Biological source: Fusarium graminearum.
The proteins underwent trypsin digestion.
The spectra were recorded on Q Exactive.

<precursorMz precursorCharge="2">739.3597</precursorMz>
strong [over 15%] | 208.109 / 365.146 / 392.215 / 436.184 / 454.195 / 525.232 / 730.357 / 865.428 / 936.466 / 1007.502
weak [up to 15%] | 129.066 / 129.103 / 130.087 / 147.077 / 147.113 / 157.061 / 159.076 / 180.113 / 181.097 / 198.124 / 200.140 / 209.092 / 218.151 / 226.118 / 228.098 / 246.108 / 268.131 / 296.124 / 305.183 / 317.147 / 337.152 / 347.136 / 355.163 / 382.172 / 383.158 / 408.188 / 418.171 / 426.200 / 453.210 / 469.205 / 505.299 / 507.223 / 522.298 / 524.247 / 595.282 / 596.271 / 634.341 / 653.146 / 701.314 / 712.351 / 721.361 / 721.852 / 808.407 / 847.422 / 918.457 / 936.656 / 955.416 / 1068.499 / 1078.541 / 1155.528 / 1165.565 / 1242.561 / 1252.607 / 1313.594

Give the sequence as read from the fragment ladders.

A neutral mass of 1476.705 Da follows from the precursor at m/z 739.3597 with charge 2+.

Reading the y ions from the C-terminus, with water plus a proton (19.018) as the start:
y1 147.113: +128.095 = K
y2 218.151: +71.038 = A
y3 305.183: +87.032 = S
y4 392.215: +87.032 = S
y5 505.299: +113.084 = L/I
y6 634.341: +129.042 = E
y8 808.407: +174.066 = a gap consistent with S + S
y9 865.428: +57.021 = G
y10 936.466: +71.038 = A
y11 1007.502: +71.036 = A
y12 1078.541: +71.039 = A
y13 1165.565: +87.024 = S
y14 1252.607: +87.042 = S
Mass difference, last y ion to MH+: 225.11 = a mass that would fit P + Q

From these steps alone: (225.11 Da)SSAAAG(174.066 Da)ELSSAK. L stands for leucine or isoleucine, which have the same mass.

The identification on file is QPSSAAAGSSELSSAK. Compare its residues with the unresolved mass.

225.11 = QP (calculated 225.111)
174.066 = SS (calculated 174.064)
Calculated mass 1476.706 Da; observed 1476.705 Da.

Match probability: 99%
Explained peaks: y1 +K at 147.113, y2 +A at 218.151, y3 +S at 305.183, y4 +S at 392.215, y5 +L at 505.299, y6 +E at 634.341, y8 +SS at 808.407, y9 +G at 865.428, y10 +A at 936.466, y11 +A at 1007.502, y12 +A at 1078.541, y13 +S at 1165.565, y14 +S at 1252.607, b2 +QP at 226.118, y1-H2O at 129.103, y1-NH3 at 130.087, y2-H2O at 200.140, y9-H2O at 847.422, y10-H2O at 918.457, b2-H2O at 208.109, b2-NH3 at 209.092, b3-NH3 at 296.124, b4-H2O at 382.172, b4-NH3 at 383.158, b5-H2O at 453.210, b5-NH3 at 454.195, b6-H2O at 524.247, b6-NH3 at 525.232, b7-H2O at 595.282, b7-NH3 at 596.271, b11-H2O at 955.416, b12-H2O at 1068.499, b13-H2O at 1155.528, b14-H2O at 1242.561, b15-H2O at 1313.594, a2 at 198.124, precursor-H2O^2 at 730.357, int. AG at 129.066, int. SA at 159.076, int. SSA-H2O at 228.098, int. SSA at 246.108, int. SSAA at 317.147